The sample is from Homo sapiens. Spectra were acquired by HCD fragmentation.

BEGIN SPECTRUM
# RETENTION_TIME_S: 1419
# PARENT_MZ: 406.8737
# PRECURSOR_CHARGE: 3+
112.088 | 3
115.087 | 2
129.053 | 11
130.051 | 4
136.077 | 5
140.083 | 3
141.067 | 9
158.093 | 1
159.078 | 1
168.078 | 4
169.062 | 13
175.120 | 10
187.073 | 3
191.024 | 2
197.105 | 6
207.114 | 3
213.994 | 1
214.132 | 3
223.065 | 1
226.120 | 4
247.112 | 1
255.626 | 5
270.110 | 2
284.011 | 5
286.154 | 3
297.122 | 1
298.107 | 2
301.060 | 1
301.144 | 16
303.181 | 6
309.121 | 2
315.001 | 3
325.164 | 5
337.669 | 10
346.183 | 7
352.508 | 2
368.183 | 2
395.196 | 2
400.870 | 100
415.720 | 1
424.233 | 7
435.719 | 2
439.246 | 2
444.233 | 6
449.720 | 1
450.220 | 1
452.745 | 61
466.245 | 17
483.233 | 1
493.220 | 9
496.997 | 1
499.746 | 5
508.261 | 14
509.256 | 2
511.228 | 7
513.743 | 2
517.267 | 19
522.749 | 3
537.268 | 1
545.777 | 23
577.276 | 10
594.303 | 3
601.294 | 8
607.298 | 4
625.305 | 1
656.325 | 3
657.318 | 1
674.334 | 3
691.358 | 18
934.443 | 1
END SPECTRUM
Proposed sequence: QGEGRPQYQR
How sure: confident
Runners-up: none in contention
PTMs: none; Elemental formula: C50H79N19O17; Precursor error: +7.5 ppm; Share of listed intensity explained: 78%; Bond coverage: 9 of 9; Protein match: Tissue alpha-L-fucosidase (FUCA1, P04066); Protein positions: 82-91; Protein's organism: Homo sapiens; Order taken from the database: none
Peak labels: 175.120: y1, 303.181: y2, 466.245: y3, 594.303: y4, 691.358: y5, 346.183: y5++, 424.233: y6++, 452.745: y7++, 517.267: y8++, 545.777: y9++, 625.305: b6, 522.749: b9++, 286.154: y2-NH3, 577.276: y4-NH3, 674.334: y5-NH3, 337.669: y5-NH3++, 415.720: y6-NH3++, 444.233: y7-NH3++, 508.261: y8-H2O++, 537.268: y9-NH3++, 168.078: b2-H2O, 169.062: b2-NH3, 297.122: b3-H2O, 298.107: b3-NH3, 511.228: b5-NH3, 255.626: b5-H2O++, 607.298: b6-H2O, 368.183: b7-H2O++, 449.720: b8-H2O++, 513.743: b9-H2O++, 158.093: a2, 400.870: precursor-H2O+++, 159.078: int. GE-CO, 187.073: int. GE, 214.132: int. GR, 226.120: int. PQ, 439.246: int. GRPQ, 112.088: immonium R-NH3, 136.077: immonium Y, 450.220: b8-H2O++ isotope